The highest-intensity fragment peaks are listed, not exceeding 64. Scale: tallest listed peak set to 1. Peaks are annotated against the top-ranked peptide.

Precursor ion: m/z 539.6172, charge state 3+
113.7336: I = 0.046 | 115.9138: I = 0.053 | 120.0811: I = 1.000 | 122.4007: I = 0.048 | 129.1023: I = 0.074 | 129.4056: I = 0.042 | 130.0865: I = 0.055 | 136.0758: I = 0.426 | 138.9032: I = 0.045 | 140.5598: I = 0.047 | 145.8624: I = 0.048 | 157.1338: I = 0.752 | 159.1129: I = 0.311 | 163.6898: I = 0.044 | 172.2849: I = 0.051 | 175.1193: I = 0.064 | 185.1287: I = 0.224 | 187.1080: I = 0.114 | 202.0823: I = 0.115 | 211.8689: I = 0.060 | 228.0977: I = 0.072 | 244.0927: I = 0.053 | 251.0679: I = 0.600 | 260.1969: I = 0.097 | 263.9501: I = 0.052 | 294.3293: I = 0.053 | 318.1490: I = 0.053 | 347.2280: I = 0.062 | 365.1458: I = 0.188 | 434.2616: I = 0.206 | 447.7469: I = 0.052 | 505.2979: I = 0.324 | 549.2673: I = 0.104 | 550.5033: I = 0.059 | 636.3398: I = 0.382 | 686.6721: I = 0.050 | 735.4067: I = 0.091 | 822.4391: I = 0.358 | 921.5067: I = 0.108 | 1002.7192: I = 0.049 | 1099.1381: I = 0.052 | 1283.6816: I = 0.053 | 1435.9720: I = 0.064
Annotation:
y2 +LK	260.1969
y3 +S	347.2280
y4 +S	434.2616
y5 +A	505.2979
y6 +M	636.3398
y7 +V	735.4067
y8 +S	822.4391
y9 +V	921.5067
b2 +AI	185.1287
b5 +SNY	549.2673
y1-H2O	129.1023
y1-NH3	130.0865
a2	157.1338
internal VS-CO	159.1129
internal VS	187.1080
internal SN	202.0823
internal SVM	318.1490
internal SNY	365.1458
immonium F	120.0811
immonium Y	136.0758
Peptide: AISNYFVSVMASSLK - 0.99
Modified residues: none; Elemental formula: C73H117N17O22S; Theoretical neutral mass: 1615.8280 Da; Precursor error: +1.1 ppm; Neutral mass: 1615.830 Da; Order not shown by the fragments: A1-I2, S3-Y5, L14-K15

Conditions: Proteins were subjected to digestion with trypsin. Acquired on Q Exactive.